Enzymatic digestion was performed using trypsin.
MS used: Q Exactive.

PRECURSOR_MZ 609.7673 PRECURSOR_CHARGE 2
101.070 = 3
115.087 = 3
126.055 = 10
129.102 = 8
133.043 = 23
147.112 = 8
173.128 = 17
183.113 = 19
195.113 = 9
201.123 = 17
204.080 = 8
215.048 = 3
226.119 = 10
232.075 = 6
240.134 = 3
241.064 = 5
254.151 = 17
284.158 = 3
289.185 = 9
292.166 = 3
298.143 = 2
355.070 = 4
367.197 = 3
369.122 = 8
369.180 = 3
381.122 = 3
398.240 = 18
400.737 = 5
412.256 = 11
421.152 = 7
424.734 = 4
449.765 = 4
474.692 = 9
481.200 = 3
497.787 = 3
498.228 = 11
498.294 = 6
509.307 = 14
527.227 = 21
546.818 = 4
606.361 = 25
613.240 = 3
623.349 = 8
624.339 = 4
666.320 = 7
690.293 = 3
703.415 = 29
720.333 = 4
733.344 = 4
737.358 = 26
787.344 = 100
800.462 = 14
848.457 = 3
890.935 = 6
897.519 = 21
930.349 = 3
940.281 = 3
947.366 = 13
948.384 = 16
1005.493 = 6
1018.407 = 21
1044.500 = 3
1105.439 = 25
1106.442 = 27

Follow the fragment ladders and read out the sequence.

The precursor has m/z 609.7673 and charge 2+, which gives a neutral mass of 1217.520 Da.

y series, reading in from the C-terminus, initial value water plus a proton (19.018):
y1 147.112: +128.094 = K
y3 367.197: +220.085 = a gap (could be G + Y, in either order)
y4 527.227: +160.030 = C(+57.02)
y5 690.293: +163.066 = Y
y6 787.344: +97.051 = P
y7 947.366: +160.022 = C(+57.02)
y8 1018.407: +71.041 = A
y9 1105.439: +87.032 = S
From the last y ion up to MH+: 113.09 = L/I

So far the sequence reads LSAC(cam)PYC(cam)<220.085>K, with masses in place of the unread parts. L = Leu or Ile.

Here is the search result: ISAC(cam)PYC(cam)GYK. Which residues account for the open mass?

220.085 Da is GY, whose residues add up to 220.085.
Peptide mass: 1217.521 Da (calculated).

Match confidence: very high, 99%
Labelled peaks: y1-H2O at 129.102 | imm(C(cam)) at 133.043 | y1 at 147.112 | a2 at 173.128 | b2-H2O at 183.113 | b2 at 201.123 | b3-H2O at 254.151 | y2-H2O at 292.166 | y3 at 367.197 | YC(cam)G internal at 381.122 | C(cam)PY internal at 421.152 | y4 at 527.227 | y5 at 690.293 | y6 at 787.344 | y7-NH3 at 930.349 | y7 at 947.366 | y8 at 1018.407 | y9 at 1105.439 | y9 13C at 1106.442